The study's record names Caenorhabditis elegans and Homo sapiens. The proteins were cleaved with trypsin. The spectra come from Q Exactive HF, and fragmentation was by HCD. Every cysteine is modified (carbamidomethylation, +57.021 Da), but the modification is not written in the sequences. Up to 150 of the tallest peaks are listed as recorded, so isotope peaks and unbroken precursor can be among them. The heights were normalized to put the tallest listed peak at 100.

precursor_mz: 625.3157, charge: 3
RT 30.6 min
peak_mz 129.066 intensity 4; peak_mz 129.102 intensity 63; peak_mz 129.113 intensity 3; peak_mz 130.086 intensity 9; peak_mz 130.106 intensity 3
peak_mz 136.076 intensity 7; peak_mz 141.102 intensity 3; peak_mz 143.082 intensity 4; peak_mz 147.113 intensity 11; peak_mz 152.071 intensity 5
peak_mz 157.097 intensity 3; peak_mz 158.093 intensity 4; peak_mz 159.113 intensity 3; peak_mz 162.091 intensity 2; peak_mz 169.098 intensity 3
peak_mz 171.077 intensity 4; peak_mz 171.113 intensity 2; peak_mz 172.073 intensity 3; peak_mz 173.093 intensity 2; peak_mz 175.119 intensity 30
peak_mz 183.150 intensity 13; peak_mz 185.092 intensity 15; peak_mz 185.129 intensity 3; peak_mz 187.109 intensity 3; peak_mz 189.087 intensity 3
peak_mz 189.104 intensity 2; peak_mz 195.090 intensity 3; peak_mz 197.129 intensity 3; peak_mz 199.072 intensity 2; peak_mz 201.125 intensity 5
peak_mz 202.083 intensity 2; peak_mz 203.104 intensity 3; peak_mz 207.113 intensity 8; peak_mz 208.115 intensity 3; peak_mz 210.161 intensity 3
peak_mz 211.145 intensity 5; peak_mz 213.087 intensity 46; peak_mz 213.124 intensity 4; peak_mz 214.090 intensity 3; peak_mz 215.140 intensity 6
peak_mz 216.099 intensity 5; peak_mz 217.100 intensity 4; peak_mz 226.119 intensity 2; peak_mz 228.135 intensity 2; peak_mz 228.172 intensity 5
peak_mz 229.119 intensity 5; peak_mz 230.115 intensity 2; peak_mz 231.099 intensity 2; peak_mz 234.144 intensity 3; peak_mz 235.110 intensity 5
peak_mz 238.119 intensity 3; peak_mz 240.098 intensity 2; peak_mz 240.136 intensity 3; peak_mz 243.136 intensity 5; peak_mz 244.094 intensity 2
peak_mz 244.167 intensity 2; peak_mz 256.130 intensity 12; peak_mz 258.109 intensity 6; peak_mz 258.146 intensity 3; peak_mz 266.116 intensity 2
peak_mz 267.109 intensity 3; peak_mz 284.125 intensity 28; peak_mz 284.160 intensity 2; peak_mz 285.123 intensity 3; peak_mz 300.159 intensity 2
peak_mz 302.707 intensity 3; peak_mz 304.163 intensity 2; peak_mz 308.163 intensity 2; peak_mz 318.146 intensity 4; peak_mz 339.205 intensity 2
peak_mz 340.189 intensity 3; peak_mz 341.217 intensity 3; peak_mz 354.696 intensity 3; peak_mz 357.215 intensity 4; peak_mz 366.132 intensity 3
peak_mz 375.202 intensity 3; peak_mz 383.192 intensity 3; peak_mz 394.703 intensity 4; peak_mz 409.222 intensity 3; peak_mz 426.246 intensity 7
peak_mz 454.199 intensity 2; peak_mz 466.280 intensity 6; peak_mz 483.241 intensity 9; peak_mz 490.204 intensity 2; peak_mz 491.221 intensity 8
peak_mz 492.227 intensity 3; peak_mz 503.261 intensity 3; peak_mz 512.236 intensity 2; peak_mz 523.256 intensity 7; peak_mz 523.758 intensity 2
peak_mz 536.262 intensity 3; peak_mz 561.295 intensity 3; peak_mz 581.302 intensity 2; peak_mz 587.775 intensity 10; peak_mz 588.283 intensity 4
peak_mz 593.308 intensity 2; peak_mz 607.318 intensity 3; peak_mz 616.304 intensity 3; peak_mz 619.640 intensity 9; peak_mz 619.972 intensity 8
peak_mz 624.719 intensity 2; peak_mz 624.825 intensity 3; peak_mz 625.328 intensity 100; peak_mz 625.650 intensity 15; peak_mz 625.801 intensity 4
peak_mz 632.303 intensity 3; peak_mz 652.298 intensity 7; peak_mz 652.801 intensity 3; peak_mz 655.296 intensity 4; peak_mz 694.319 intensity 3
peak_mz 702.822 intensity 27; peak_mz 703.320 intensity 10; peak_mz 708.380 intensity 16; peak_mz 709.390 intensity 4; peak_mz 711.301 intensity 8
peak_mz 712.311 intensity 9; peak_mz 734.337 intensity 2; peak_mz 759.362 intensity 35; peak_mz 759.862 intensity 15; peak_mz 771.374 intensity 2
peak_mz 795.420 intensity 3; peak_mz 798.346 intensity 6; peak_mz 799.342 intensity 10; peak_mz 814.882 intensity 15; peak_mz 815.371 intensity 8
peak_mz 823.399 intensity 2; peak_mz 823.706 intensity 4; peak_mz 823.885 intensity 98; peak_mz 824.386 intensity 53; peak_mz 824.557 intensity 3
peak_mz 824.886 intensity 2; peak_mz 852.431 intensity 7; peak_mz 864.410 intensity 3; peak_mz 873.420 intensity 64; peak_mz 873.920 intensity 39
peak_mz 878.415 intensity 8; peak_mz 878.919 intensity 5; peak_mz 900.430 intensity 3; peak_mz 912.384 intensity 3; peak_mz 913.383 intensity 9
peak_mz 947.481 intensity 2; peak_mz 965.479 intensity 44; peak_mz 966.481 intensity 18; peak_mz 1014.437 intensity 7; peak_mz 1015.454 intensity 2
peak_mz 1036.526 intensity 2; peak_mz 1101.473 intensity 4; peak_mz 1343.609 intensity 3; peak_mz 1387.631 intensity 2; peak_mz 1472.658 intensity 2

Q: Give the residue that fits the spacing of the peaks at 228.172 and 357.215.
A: The residue matching the gap of 129.043 is glutamate (E), residue mass 129.043.

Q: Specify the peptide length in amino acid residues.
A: It contains 15 residues.

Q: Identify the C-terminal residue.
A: R (arginine).

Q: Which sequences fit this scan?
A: KVELTEEQEREQAER
Assignment confidence: 99%

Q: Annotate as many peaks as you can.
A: 129.113 is immonium R, 158.093 is y1-NH3, 175.119 is y1, 210.161 is b2-H2O, 211.145 is b2-NH3, 228.172 is b2, 304.163 is y2, 339.205 is b3-H2O, 340.189 is b3-NH3, 357.215 is b3, 375.202 is y3, 394.703 is y6++, 503.261 is y4, 523.256 is y8++, 523.758 is y8++ isotope, 587.775 is y9++, 619.640 is prec-NH3+++, 619.972 is prec-NH3+++ isotope, 632.303 is y5, 652.298 is y10++, 652.801 is y10++ isotope, 694.319 is y11-NH3++, 702.822 is y11++, 703.320 is y11++ isotope, 759.362 is y12++, 759.862 is y12++ isotope, 771.374 is y6-NH3, 814.882 is y13-H2O++, 815.371 is y13-NH3++, 823.885 is y13++, 824.386 is y13++ isotope, 824.886 is y13++ 2nd isotope, 864.410 is y14-H2O++, 873.420 is y14++, 873.920 is y14++ isotope, 900.430 is y7-NH3, 1387.631 is y11-NH3

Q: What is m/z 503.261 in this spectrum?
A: That's y4 at m/z 503.261, in other words the last 4 residues (QAER), charge 1+.

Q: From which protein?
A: tRNA endonuclease vms-1 (vms-1, P34511, Caenorhabditis elegans), residues 512 to 526.